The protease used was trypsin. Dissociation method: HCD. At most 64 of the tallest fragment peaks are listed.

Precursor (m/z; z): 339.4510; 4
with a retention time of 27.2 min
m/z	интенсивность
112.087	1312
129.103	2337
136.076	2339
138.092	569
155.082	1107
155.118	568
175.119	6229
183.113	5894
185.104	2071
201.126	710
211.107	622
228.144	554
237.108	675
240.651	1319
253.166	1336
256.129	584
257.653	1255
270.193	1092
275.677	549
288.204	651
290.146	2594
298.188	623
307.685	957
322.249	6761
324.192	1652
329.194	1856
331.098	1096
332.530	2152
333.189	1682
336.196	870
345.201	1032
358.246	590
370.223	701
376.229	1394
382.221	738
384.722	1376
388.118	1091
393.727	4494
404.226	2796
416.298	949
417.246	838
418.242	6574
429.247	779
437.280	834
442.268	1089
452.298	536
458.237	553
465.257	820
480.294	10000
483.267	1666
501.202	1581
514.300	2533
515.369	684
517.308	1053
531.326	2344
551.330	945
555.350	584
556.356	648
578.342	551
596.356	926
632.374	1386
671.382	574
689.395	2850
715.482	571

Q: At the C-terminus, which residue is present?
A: Arginine, written R.

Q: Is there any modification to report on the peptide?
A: No modifications to list.

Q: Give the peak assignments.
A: 112.087 (imm. R-NH3), 155.082 (internal PG), 175.119 (y1), 201.126 (a2), 211.107 (b2-H2O), 228.144 (internal RA), 240.651 (b4-H2O++), 256.129 (internal PGT), 257.653 (y4-NH3++), 270.193 (internal LR), 290.146 (y2), 307.685 (y5-H2O++), 324.192 (b3-H2O), 336.196 (y6-H2O++), 345.201 (y6++), 376.229 (y10+++), 382.221 (internal RAPG), 384.722 (y7-H2O++), 393.727 (y7++), 404.226 (b8-NH3++), 418.242 (y3), 429.247 (y8++), 480.294 (b4-H2O), 514.300 (y4-NH3), 531.326 (y4), 551.330 (b5-H2O), 632.374 (y5), 671.382 (y6-H2O), 689.395 (y6)

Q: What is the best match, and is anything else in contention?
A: EVLRAPGTIKDR (very high)

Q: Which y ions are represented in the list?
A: y1, y2, y3, y4, y5, y6, y7, y8 and y10.

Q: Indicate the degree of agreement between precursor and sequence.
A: Calculation gives m/z 339.4505, hence an error of +1.5 ppm.

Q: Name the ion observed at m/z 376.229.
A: Ion: y10+++. m/z: 376.229. Corresponds to the last 10 residues (LRAPGTIKDR), charge 3+.

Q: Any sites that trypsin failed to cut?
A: Yes, 2: after R4 and K10.